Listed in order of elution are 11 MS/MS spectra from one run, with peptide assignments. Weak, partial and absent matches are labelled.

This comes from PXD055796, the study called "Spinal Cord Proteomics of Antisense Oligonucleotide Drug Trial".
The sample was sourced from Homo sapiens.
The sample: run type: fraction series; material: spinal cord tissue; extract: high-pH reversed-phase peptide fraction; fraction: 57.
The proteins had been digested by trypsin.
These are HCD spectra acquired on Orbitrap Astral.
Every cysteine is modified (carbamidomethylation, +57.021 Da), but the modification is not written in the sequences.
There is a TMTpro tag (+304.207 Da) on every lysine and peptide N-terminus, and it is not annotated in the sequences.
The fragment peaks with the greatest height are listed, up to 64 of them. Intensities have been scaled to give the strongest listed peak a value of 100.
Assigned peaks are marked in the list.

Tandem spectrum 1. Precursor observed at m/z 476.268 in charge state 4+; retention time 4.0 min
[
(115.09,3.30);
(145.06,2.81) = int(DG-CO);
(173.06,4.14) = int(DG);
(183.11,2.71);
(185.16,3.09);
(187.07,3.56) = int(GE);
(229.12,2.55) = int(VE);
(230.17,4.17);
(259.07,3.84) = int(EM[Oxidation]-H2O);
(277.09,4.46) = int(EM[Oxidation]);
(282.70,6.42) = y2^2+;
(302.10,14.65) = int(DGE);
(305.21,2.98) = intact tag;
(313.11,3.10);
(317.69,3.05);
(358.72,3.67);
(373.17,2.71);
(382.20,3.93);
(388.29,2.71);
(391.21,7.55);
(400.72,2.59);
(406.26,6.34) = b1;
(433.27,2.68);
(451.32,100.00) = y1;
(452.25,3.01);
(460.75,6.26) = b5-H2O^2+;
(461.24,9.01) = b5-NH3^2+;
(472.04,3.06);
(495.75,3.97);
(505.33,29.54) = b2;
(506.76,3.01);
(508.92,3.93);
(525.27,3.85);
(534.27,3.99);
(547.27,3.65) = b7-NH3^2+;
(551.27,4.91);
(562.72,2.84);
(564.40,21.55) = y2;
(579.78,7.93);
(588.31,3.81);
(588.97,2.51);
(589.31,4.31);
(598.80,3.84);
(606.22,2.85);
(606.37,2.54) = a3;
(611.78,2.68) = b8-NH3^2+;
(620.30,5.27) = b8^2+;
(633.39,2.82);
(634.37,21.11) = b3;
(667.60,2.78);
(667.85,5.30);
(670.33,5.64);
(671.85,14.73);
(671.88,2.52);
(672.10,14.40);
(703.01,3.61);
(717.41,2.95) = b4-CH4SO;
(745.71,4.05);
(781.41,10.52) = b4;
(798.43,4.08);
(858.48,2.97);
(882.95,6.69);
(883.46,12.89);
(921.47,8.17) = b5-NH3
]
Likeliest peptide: TVEM[Oxidation]R[Deamidated]DGEVIK
Conf.: 90%

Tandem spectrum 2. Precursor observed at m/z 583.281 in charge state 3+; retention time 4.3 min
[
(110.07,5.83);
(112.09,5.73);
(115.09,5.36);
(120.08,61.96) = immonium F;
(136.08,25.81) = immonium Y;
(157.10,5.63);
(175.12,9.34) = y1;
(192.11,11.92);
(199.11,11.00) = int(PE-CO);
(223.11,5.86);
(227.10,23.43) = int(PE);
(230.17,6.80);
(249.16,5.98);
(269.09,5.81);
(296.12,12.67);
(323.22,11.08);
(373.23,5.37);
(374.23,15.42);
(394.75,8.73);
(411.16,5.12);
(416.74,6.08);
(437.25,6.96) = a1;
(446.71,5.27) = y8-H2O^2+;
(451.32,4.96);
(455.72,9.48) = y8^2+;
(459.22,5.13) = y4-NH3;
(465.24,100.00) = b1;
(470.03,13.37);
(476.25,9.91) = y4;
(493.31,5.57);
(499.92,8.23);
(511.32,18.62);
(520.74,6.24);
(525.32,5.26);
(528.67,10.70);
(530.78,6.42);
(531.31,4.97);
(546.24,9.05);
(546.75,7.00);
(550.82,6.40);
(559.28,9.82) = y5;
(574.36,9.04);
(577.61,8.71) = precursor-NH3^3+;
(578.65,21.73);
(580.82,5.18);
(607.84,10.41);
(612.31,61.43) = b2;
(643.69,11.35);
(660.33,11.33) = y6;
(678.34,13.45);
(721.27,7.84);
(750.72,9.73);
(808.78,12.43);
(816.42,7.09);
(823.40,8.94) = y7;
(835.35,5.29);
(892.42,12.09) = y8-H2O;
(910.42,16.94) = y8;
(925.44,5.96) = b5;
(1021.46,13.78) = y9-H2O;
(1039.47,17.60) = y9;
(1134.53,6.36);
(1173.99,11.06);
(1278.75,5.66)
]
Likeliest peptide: CFPESYTT[Dehydrated]EATR
Conf.: 70%
Alternative assignments: CFPESYT[Dehydrated]TEATR, probability 10%
Localization is not certain.

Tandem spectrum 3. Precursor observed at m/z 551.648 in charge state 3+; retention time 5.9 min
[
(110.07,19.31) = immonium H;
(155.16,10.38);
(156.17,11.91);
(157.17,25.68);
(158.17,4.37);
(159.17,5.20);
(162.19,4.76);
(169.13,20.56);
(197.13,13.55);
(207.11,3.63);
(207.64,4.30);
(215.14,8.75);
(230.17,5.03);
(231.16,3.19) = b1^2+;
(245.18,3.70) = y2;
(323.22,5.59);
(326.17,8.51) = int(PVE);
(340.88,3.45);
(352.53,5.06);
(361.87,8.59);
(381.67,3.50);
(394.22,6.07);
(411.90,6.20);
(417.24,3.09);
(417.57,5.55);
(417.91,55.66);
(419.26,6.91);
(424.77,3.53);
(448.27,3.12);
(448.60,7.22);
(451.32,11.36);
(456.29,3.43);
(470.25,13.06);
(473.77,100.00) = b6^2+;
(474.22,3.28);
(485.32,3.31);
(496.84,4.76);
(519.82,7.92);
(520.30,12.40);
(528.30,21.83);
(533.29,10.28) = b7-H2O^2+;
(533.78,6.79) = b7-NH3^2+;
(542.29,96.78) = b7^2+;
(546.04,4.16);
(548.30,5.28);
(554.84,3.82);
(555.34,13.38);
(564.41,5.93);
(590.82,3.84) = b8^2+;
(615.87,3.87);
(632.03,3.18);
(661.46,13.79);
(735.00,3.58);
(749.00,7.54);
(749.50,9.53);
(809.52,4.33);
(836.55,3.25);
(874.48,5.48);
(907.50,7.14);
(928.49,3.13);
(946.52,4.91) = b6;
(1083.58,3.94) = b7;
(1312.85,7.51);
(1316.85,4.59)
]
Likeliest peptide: RLEAGDHPVELL
Conf.: 25%

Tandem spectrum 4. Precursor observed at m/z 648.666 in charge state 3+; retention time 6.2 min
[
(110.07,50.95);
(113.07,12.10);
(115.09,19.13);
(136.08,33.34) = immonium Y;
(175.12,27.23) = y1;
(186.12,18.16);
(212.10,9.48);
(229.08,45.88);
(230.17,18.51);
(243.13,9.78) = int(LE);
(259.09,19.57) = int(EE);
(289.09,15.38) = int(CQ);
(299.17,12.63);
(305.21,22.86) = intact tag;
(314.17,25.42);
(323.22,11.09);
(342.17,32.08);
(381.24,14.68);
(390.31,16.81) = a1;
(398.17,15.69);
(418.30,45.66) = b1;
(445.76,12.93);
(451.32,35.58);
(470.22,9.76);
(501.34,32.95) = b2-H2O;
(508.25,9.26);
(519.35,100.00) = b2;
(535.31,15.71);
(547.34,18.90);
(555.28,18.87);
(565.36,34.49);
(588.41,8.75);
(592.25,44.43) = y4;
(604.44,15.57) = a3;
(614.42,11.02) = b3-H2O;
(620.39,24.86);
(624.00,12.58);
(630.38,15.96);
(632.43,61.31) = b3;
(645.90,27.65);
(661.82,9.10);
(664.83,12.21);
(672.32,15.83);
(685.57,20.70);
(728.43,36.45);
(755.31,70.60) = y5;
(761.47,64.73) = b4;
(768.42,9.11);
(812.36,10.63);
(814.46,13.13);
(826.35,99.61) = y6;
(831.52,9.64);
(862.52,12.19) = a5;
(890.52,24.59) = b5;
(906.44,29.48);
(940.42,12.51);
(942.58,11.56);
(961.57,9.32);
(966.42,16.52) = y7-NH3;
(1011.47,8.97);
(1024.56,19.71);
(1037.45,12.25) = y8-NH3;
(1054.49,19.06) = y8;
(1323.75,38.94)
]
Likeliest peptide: LTLEEAR[Deamidated]AYCQER
Conf.: 99%

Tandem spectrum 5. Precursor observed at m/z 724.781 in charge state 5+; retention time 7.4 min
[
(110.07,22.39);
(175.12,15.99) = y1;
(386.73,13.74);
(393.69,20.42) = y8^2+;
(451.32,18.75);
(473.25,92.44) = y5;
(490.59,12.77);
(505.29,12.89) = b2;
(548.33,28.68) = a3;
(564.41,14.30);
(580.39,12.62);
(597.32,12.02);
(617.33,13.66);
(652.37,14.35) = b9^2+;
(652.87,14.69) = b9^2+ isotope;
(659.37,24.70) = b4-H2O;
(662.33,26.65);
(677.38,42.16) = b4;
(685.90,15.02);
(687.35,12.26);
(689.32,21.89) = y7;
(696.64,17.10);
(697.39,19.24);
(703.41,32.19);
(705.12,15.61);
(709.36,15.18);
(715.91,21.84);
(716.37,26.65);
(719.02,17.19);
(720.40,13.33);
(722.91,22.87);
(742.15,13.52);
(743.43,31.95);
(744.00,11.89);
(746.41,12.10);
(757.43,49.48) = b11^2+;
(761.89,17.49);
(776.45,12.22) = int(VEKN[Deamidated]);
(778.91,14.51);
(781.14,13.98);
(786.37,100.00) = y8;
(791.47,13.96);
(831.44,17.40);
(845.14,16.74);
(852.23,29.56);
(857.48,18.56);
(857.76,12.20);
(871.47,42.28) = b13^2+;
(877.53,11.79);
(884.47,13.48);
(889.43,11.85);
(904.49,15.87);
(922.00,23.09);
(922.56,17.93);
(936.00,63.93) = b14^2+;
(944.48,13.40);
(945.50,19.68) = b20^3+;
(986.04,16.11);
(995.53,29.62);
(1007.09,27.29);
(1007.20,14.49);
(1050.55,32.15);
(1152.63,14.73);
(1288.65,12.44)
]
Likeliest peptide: EAATLEVERPLPMEVEKN[Deamidated]STPSEPGSGR
Conf.: 65%

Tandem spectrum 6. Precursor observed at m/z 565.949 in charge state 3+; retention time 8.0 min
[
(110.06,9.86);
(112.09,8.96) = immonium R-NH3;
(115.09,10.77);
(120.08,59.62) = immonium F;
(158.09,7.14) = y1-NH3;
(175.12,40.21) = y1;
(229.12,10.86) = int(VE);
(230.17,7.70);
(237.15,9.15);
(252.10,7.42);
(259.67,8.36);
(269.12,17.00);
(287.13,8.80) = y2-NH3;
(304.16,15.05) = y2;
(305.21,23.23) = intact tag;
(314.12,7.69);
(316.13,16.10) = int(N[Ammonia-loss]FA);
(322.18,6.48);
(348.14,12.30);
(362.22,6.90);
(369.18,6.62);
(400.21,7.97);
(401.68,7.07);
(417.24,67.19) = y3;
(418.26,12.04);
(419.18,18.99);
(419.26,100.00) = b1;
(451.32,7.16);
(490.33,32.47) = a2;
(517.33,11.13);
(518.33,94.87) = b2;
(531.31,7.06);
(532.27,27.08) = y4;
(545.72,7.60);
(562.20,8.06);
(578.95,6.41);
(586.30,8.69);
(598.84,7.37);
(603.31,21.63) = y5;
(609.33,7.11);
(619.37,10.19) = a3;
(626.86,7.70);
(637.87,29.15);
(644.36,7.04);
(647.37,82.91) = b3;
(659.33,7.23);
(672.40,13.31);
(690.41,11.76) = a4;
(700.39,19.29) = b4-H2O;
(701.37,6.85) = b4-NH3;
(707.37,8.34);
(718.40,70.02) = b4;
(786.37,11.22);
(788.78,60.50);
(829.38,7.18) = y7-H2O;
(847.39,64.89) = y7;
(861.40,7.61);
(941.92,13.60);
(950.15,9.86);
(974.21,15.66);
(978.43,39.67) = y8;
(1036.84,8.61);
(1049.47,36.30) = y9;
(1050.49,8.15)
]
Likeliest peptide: NVEAMN[Ammonia-loss]FADIER
Conf.: 75%

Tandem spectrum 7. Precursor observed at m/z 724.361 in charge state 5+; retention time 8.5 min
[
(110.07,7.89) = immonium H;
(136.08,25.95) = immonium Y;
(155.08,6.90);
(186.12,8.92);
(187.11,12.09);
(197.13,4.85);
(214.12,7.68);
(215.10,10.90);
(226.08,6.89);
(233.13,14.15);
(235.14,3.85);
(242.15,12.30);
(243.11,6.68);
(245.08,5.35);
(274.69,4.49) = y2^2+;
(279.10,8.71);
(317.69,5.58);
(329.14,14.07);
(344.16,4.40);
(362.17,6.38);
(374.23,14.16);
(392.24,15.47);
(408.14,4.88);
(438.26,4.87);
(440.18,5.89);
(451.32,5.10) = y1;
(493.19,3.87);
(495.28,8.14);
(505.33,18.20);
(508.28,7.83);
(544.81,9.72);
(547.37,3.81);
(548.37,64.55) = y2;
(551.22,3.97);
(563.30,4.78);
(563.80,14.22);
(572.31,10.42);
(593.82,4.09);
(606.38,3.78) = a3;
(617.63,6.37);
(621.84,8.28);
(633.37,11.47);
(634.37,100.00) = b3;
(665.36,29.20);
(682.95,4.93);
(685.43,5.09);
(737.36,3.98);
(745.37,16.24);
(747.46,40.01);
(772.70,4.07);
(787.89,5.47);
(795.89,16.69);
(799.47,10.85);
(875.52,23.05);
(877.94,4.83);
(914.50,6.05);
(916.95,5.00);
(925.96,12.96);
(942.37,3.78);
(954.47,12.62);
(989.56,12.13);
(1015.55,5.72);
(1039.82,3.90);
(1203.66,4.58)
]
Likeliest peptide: ETVWHTNDNATSCDVVEDTGYRTLPK via the M+1 peak
Conf.: 10%
Alternative assignments: ETVWHTN[Deamidated]DNATSCDVVEDTGYRTLPK, probability 10%; ETVWHTNDN[Deamidated]ATSCDVVEDTGYRTLPK, probability 5%
Either deamidation, or the instrument picked a heavier isotope.

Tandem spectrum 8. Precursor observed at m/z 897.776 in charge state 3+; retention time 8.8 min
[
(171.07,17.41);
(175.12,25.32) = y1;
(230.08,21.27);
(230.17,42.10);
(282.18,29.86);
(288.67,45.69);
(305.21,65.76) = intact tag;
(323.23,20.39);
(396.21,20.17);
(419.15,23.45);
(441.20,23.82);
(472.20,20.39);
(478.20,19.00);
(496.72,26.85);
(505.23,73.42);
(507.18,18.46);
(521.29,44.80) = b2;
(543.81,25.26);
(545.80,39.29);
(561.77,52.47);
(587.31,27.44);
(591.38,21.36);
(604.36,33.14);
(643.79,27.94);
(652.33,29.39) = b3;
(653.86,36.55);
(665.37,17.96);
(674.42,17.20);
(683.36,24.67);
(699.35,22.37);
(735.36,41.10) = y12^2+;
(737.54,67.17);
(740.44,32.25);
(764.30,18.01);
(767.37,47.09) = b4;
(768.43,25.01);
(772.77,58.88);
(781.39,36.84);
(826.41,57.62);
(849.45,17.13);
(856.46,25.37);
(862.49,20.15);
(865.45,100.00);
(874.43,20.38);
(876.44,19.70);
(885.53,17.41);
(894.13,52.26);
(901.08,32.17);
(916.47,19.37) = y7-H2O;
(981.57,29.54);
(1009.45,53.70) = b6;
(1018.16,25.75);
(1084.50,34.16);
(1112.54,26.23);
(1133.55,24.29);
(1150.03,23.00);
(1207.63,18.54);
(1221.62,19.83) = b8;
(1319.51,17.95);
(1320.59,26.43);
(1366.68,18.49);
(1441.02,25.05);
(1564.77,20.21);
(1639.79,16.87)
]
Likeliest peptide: TDMDNQIVVSDYAQ[Deamidated]M[Oxidation]DRVLR via the M+1 peak
Conf.: 60%

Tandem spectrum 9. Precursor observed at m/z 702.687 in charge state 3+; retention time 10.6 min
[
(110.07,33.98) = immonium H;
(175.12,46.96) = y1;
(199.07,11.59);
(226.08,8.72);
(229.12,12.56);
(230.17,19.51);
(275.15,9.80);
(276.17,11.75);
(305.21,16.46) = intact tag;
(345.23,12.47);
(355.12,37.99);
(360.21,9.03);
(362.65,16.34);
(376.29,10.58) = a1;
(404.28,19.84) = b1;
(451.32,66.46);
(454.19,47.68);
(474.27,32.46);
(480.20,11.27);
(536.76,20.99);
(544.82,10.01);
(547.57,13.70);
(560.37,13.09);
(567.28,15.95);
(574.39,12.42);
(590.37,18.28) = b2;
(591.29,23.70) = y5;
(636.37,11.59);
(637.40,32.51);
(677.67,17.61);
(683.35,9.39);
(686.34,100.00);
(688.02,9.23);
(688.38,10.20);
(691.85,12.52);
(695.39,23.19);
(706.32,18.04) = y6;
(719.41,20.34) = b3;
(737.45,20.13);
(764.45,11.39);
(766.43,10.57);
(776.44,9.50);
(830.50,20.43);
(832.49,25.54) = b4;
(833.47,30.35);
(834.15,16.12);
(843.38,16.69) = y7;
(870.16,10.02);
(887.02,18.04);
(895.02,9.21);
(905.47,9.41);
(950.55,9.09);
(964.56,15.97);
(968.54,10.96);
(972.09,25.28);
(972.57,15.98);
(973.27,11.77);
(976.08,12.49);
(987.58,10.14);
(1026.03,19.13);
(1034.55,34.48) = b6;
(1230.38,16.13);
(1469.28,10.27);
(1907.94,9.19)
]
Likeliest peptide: VWELSDIDHDGMLDR via the M+1 peak
Conf.: 90%

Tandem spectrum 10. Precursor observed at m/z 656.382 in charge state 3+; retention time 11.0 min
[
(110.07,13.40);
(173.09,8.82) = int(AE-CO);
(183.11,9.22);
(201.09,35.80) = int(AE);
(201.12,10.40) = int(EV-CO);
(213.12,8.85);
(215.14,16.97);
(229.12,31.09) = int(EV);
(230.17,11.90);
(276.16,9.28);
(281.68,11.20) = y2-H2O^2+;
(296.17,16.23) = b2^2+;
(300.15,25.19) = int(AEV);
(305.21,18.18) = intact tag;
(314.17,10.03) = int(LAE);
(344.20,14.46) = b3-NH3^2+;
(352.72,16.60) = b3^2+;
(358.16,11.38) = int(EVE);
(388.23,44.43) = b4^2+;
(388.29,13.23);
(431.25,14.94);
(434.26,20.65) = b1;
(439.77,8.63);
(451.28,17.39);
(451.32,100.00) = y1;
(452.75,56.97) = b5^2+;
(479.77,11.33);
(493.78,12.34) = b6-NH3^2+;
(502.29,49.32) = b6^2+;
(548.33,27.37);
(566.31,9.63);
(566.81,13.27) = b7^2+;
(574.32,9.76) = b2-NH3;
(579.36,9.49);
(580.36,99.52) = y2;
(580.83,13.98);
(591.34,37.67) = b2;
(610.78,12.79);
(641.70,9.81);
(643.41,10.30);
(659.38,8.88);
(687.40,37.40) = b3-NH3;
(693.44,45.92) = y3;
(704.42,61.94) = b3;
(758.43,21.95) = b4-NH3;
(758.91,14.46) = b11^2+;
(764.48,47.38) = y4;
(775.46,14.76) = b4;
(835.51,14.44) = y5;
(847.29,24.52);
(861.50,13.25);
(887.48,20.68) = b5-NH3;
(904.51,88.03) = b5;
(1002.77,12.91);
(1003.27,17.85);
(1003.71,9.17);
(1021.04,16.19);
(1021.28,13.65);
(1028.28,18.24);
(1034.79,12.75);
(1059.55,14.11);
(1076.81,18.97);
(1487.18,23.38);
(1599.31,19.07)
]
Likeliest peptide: ER[Deamidated]LAEVEAALEK
Conf.: 85%

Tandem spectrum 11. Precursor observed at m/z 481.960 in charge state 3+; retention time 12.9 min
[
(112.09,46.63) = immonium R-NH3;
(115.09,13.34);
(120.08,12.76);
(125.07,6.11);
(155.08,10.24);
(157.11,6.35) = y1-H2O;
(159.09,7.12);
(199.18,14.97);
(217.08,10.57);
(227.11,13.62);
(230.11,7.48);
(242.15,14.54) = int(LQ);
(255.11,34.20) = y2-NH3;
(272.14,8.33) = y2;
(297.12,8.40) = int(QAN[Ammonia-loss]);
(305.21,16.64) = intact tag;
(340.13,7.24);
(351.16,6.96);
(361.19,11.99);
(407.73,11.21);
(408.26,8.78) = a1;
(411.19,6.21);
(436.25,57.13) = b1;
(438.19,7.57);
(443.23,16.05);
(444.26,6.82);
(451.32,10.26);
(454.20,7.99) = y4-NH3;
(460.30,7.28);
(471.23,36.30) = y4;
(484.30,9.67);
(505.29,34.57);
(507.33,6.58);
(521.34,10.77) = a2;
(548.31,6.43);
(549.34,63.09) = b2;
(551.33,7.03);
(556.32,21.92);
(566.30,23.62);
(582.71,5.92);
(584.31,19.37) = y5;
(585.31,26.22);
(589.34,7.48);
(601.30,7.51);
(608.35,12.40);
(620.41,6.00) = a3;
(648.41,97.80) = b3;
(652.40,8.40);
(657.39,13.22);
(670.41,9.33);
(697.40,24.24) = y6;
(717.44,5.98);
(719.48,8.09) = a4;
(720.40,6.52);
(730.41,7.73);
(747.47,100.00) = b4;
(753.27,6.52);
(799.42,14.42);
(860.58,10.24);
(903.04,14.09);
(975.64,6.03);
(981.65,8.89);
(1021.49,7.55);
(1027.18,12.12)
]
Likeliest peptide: MLVVLLQAN[Ammonia-loss]R
Conf.: 70%